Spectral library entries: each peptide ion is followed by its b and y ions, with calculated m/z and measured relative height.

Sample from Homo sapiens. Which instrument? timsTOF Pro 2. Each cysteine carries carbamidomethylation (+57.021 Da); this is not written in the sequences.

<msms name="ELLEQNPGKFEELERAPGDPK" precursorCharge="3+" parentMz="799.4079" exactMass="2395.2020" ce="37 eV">
<x>244.166 485.261 513.267 556.291 613.319 740.405 764.388 835.431 892.452 956.482 982.532 1019.516 1077.029 1077.545</x>
<int>20.6 7.1 32.6 45.4 50.3 39.7 17.7 31.9 17.0 36.2 7.8 29.1 100.0 19.2</int>
<ion>"y2" "b4" "y5" "y10(2+)" "b5" "y7" "b13(2+)" "y15(2+)" "y16(2+)" "y17(2+)" "y9" "b18(2+)" "b19(2+)" "y19(2+)"</ion>
</msms>

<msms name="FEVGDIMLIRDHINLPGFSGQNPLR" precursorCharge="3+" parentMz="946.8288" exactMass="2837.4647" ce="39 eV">
<x>536.780 713.861 771.411 775.415 827.424 883.967 1072.553 1146.126 1232.150 1412.765 1426.715</x>
<int>61.4 31.4 37.1 54.3 30.0 67.1 15.7 100.0 41.4 40.0 38.6</int>
<ion>"y10(2+)" "b12(2+)" "y7" "y14(2+)" "b14(2+)" "b15(2+)" "y10" "y20(2+)" "y22(2+)" "y13" "b12"</ion>
</msms>

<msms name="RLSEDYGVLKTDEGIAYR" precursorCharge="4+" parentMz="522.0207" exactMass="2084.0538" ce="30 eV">
<x>270.192 338.182 357.224 382.682 409.219 486.267 522.303 526.772 579.325 581.317 583.314 601.294 632.848 661.359 689.354 708.367 764.357 821.379 823.394 920.447 924.442 1033.531 1052.537 1165.621</x>
<int>22.8 33.4 22.1 9.9 50.4 23.2 21.0 19.5 25.7 8.8 14.7 100.0 21.7 22.1 15.1 8.5 16.5 5.1 19.8 9.9 11.0 12.9 4.0 17.3</int>
<ion>"b2" "y2" "b3" "b6(2+)" "y3" "b4" "y4" "y9(2+)" "y5" "b10(2+)" "y10(2+)" "b5" "y11(2+)" "y12(2+)" "b12(2+)" "y6" "b6" "b7" "y7" "b8" "y8" "b9" "y9" "y10"</ion>
</msms>

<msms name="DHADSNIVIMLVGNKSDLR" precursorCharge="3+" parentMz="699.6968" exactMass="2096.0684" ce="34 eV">
<x>253.093 288.203 403.230 426.696 483.238 490.262 566.811 605.300 640.232 753.316 789.421 847.930 852.385 887.480 905.444 965.469 1001.574 1096.509 1132.614 1209.593 1245.698 1344.767</x>
<int>59.3 48.3 20.3 53.4 100.0 8.5 34.7 46.6 24.6 20.3 19.5 51.7 42.4 44.1 34.7 19.5 36.5 45.8 28.8 21.2 35.6 8.5</int>
<ion>"b2" "y2" "y3" "b8(2+)" "b9(2+)" "y4" "y10(2+)" "b11(2+)" "b6" "b7" "y7" "b16(2+)" "b8" "y16(2+)" "b17(2+)" "b9" "y9" "b10" "y10" "b11" "y11" "y12"</ion>
</msms>